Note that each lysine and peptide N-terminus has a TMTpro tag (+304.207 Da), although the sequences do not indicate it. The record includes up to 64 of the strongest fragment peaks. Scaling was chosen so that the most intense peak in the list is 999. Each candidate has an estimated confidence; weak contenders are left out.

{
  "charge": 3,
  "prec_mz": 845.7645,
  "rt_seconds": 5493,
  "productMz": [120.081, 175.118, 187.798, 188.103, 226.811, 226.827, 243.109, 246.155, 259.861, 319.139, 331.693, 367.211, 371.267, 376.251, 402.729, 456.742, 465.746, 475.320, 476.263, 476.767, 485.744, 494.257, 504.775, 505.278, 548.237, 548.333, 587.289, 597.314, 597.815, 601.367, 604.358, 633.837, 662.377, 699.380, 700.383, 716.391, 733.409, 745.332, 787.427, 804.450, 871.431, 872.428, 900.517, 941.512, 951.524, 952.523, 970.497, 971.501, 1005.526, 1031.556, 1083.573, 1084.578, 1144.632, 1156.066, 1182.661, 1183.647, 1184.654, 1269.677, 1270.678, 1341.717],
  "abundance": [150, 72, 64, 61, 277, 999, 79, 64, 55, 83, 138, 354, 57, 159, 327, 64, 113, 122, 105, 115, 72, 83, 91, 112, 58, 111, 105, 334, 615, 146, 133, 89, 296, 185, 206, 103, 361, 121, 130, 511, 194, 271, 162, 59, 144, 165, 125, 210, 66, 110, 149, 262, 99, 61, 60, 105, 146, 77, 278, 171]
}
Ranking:
1. AVEENTGADAELMLADIIEAR - probable, 90%
Mods: only the fixed ones; Molecular formula: C101[13C]7H180N26[15N]2O39S; Monoisotopic mass: 2534.2859 Da; Precursor mass error: -5.6 ppm; Backbone bonds with an ion: 14 of 20; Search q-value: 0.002; Precursor neutral mass: 2534.272 Da; Stretches of unproven order: N5-G7, A8-E11
Interpreted peaks: y(1) (175.118), y(3)++ (188.103), y(2) (246.155), b(1) (376.251), b(2) (475.320), y(5) (601.367), b(3) (604.358), y(6)-NH3 (699.380), y(6) (716.391), b(4) (733.409), y(7) (787.427), y(8) (900.517), b(7) (1005.526), y(9) (1031.556), y(10) (1144.632)

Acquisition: Proteins were proteolysed with trypsin. Acquisition was done on Orbitrap Fusion Lumos.